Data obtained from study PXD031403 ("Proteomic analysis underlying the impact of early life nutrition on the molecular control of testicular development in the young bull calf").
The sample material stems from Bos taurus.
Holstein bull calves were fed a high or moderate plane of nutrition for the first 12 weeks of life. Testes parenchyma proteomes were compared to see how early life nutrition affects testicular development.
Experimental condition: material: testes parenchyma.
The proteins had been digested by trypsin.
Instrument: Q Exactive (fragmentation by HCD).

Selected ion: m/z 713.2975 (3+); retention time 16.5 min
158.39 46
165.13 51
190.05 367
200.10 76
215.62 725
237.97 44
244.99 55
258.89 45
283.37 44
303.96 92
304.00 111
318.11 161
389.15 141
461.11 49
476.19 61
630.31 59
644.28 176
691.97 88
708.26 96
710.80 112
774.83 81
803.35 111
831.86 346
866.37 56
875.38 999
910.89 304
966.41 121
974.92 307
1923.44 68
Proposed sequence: [+42.0106]-M[+15.9949]QASGGGAGGAEDRDDQQSSR
ID confidence: good
Mods: acetylation on the N-terminus and oxidation on M1; Error: -0.9 ppm; Bond coverage: 7 of 20; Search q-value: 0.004
Interpreted peaks:
158.39 46 n/a
165.13 51 n/a
190.05 367 b1
200.10 76 int. QA
215.62 725 n/a
237.97 44 n/a
244.99 55 n/a
258.89 45 n/a
283.37 44 n/a
303.96 92 n/a
304.00 111 n/a
318.11 161 b2
389.15 141 b3
461.11 49 n/a
476.19 61 b4
630.31 59 n/a
644.28 176 n/a
691.97 88 parent-CH4SO 3+
708.26 96 n/a
710.80 112 y13 2+
774.83 81 y15 2+
803.35 111 y16 2+
831.86 346 y17 2+
866.37 56 y18-H2O 2+
875.38 999 y18 2+
910.89 304 y19 2+
966.41 121 y20-NH3 2+
974.92 307 y20 2+
1923.44 68 n/a